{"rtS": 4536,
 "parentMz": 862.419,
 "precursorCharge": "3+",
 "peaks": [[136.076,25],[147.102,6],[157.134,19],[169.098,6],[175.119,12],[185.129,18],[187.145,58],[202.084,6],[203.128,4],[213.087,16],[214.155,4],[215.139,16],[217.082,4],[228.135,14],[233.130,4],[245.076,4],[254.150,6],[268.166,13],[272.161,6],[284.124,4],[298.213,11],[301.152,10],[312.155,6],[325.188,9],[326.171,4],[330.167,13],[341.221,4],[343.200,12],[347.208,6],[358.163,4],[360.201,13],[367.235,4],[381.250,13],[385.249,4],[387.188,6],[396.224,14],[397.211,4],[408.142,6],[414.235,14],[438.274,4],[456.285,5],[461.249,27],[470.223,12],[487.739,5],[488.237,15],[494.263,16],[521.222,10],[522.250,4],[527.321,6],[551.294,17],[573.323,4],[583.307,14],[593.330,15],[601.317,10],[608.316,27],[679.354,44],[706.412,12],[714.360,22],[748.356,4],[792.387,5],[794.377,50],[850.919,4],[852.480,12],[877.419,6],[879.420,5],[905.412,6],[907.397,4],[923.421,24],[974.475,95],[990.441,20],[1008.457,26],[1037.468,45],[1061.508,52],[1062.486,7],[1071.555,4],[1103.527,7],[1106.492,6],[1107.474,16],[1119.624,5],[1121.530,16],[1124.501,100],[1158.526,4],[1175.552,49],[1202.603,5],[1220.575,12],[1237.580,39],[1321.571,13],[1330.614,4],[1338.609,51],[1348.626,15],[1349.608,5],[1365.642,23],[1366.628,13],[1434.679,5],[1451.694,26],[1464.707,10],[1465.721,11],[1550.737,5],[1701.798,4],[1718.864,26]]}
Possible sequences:
- TLDTGIYDEIVQISNEDAFTNAR (confidence 0.98)
Mods: none
Explained intensity: 52%
Bonds covered: 18 of 22
From protein: cysteine synthase (BAB1_1968, Q2YLV2)
Protein positions: 247-269
Peak annotations: y10 = 1124.501, a2 = 187.145, y7 = 794.377, y9 = 1037.468, y6 = 679.354, y11 = 1237.580, y4 = 461.249, y5 = 608.316, b9 = 1008.457, imm(Y) = 136.076, y8 = 923.421, y12 = 1365.642, b9-H2O = 990.441, y10-NH3 = 1107.474, b2 = 215.139, b10 = 1121.530, b5 = 488.237, y12-NH3 = 1348.626, b6-H2O = 583.307, int(VQ) = 228.135, b3 = 330.167, y3 = 360.201, b5-H2O = 470.223, y1 = 175.119, y13 isotope = 1465.721, y13 = 1464.707, b6 = 601.317, int(IYDE) = 521.222, b10-H2O = 1103.527, y8-H2O = 905.412, int(LDTG) = 387.188, int(YDE) = 408.142, y10-H2O = 1106.492, int(TGI) = 272.161, int(SN) = 202.084, int(TGI-H2O) = 254.150, b3-H2O = 312.155, b8 = 879.420, b11-H2O = 1202.603, a6 = 573.323, int(DE) = 245.076, int(IVQ) = 341.221, int(DEI) = 358.163, int(DT) = 217.082

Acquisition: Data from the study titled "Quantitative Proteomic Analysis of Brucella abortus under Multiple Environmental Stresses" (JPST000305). The origin of the sample is Brucella abortus. Sample details: strain: 104-M; material: cells. The proteins had been digested by trypsin. MS/MS acquired on Q Exactive.